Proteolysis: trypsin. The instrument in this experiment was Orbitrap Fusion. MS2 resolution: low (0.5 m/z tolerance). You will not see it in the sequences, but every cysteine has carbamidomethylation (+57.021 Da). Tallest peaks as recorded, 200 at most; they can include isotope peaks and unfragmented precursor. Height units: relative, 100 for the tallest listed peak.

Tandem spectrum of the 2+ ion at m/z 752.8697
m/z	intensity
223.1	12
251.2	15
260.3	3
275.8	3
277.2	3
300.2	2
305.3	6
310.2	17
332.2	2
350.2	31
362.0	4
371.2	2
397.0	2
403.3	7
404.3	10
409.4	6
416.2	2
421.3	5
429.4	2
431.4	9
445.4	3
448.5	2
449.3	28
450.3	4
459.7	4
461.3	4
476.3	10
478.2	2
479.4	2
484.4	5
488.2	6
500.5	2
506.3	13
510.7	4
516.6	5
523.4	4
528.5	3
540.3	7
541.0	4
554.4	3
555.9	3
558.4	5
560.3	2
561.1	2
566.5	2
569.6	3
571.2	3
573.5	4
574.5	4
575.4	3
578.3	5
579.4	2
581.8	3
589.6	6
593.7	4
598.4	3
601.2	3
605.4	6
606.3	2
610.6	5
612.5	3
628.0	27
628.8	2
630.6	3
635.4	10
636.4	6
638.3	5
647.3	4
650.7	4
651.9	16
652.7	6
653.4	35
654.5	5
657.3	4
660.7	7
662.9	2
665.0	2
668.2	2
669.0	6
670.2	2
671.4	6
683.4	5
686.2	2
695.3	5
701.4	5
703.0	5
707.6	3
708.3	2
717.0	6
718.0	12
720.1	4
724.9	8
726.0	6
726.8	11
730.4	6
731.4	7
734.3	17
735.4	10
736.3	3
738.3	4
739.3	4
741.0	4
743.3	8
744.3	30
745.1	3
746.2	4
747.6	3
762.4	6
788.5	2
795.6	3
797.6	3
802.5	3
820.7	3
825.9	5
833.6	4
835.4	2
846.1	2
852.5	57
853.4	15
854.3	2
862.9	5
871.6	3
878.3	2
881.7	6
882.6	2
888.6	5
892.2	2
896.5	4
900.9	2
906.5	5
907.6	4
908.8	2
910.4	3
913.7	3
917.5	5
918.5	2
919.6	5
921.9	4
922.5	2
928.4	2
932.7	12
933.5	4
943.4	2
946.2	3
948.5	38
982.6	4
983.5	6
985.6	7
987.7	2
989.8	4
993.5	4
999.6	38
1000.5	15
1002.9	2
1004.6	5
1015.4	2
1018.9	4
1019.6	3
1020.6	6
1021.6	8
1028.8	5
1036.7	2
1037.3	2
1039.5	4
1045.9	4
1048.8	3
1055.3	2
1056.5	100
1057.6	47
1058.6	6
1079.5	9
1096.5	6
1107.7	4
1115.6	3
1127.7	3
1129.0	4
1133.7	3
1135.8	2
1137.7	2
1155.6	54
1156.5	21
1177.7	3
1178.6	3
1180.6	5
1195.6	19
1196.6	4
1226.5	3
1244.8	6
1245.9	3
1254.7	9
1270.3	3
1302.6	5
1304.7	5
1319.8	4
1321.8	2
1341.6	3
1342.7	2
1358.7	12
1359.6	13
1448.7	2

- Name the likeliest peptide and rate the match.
  SYVVGFVDDNVYK
Probability: 0.99
Lower-ranked matches: n/a

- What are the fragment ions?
  a2 at 223.1 | b2 at 251.2 | y2 at 310.2 | b3-H2O at 332.2 | b3 at 350.2 | y3 at 409.4 | a4 at 421.3 | b4-H2O at 431.4 | b4 at 449.3 | b4 M+1 at 450.3 | b5 at 506.3 | y4 at 523.4 | y11^2 at 628.0 | b6-H2O at 635.4 | y5 at 638.3 | b6 at 653.4 | b6 M+1 at 654.5 | y7 at 852.5 | y7 M+1 at 853.4 | y8 at 999.6 | y8 M+1 at 1000.5 | y9 at 1056.5 | y9 M+1 at 1057.6 | b10-NH3 at 1079.5 | b10 at 1096.5 | y10 at 1155.6 | y10 M+1 at 1156.5 | b11-NH3 at 1178.6 | b11 at 1195.6 | b11 M+1 at 1196.6 | y11 at 1254.7 | b12-NH3 at 1341.6 | b12-NH3 M+1 at 1342.7 | b12 at 1358.7

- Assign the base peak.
  m/z 1056.5 is assigned as y9, that is, the last 9 residues (GFVDDNVYK), charge 1+.